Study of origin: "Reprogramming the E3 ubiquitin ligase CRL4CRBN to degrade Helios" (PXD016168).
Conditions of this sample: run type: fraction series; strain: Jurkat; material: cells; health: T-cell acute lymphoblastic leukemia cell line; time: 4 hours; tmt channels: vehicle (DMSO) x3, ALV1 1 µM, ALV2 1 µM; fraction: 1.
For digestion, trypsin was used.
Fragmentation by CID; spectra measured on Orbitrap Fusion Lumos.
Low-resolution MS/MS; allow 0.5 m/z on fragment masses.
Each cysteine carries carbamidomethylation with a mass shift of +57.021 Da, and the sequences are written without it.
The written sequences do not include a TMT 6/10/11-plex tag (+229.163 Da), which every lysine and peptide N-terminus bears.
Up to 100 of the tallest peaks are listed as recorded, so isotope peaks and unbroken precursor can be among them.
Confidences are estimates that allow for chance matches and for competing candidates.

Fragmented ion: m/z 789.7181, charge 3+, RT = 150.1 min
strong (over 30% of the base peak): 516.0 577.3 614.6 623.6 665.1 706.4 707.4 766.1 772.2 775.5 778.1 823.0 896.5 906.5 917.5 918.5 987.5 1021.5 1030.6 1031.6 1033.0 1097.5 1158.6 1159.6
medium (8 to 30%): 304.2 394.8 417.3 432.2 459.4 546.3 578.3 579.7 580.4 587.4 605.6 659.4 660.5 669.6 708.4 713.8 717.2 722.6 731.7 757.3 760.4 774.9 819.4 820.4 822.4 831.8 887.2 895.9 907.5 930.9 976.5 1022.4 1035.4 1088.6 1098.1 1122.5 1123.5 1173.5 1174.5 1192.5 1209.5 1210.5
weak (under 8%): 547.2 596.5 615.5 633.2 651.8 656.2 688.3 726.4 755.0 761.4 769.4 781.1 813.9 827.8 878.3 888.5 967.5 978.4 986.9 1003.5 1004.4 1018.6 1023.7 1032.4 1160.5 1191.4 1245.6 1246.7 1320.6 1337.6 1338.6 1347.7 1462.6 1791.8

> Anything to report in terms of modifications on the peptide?
None to report.

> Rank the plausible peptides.
MANLEELQSTDSLECLER
How sure: 99%

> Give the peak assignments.
y_2 +ER 304.2; y_3 +L 417.3; y_4 +C 577.3; y_5 +E 706.4; y_6 +L 819.4; y_7 +S 906.5; y_8 +D 1021.5; y_9 +T 1122.5; y_10 +S 1209.5; y_10(2+) 605.6; y_11 +Q 1337.6; y_11(2+) 669.6; b_2 +MA 432.2; b_3 +N 546.3; b_4 +L 659.4; b_5(2+) +E 394.8; b_6 +E 917.5; b_6(2+) 459.4; b_7 +L 1030.6; b_8 +Q 1158.6; b_9 +S 1245.6; b_9(2+) 623.6; b_11(2+) +TD 731.7; b_12(2+) +S 774.9; b_13(2+) +L 831.8; b_14(2+) +E 895.9; b_17(2+) +CLE 1097.5; y_5-H2O 688.3; y_8-H2O 1003.5; y_10-NH3 1192.5; y_11-NH3 1320.6; b_9-H2O(2+) 614.6; b_10-H2O(2+) 665.1; b_11-H2O(2+) 722.6; b_12-H2O(2+) 766.1; b_13-H2O(2+) 822.4; b_14-H2O(2+) 887.2; b_16-H2O(2+) 1023.7; b_3 iso1 547.2; y_4 iso1 578.3; y_5 iso1 707.4; y_6 iso1 820.4; b_6 iso1 918.5; b_7 iso1 1031.6; b_9 iso1 1246.7; y_11 iso1 1338.6

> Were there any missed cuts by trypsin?
No.

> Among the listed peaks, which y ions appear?
y2, y3, y4, y5, y6, y7, y8, y9, y10 and y11.